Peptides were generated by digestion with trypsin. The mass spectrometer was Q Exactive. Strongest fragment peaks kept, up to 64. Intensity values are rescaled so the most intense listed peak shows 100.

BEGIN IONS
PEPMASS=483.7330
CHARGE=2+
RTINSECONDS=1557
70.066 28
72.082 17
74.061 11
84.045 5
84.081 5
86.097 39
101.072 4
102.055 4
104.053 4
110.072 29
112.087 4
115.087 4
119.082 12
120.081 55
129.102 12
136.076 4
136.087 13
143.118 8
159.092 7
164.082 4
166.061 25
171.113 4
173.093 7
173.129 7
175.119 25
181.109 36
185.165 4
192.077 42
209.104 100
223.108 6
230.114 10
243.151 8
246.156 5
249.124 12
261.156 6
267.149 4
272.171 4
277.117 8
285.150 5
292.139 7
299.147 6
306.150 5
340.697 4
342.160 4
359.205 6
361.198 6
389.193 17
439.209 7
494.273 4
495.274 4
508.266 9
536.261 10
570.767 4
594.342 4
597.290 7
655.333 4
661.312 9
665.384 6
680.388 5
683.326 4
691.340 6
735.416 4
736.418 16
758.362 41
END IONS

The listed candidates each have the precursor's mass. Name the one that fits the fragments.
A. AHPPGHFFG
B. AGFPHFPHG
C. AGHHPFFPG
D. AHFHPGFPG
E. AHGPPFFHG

Answer: A (AHPPGHFFG).

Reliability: secure, 98%
Fragment annotation: immonium P (70.066) | immonium H (110.072) | immonium F (120.081) | a_2 (181.109) | b_2 (209.104) | y_2 (223.108) | internal-PGH (292.139) | b_6++ (299.147) | internal-HPPG (389.193) | internal-PGHF (439.209) | internal-PPGHF (536.261) | b_6 (597.290) | y_6 (661.312) | internal-PPGHFF (683.326) | y_7 (758.362)